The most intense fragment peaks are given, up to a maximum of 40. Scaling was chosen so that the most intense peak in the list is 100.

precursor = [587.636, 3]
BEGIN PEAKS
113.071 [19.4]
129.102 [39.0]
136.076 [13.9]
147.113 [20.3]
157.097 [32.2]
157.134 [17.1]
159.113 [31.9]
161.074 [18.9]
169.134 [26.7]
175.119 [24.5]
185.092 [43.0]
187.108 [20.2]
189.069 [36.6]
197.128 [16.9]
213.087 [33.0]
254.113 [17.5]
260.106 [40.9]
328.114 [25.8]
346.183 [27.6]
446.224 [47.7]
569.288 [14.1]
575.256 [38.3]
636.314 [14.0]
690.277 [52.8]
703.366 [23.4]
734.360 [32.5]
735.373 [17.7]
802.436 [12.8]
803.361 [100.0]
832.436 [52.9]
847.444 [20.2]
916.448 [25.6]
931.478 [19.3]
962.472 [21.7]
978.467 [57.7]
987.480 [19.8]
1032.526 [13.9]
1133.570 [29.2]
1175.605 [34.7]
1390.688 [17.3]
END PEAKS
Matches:
1. SPSVASVTTEVKEPSDK (prob. 99%)
PTMs: none; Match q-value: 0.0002; Species: Apis mellifera
Fragment annotation: y(1) 147.113, y(4) 446.224, y(5) 575.256, y(6) 703.366, y(7) 802.436, y(8) 931.478, y(9) 1032.526, y(10) 1133.570, y(13) 1390.688, b(2) 185.092, y(1)-H2O 129.102, b(3)-H2O 254.113, a(2) 157.097

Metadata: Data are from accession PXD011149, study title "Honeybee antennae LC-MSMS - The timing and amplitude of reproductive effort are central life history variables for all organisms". In terms of species, the sample is from Apis mellifera. The study asks why honey bees selected for royal jelly production raise far more queens, focusing on sensory differences in nurse bees. Antennal proteomes of nurse bees from unselected Italian bees and royal jelly bees (3 colonies each) were compared by label-free quantification. Digestion of the proteins employed trypsin. Measurements were performed with Q Exactive as the instrument.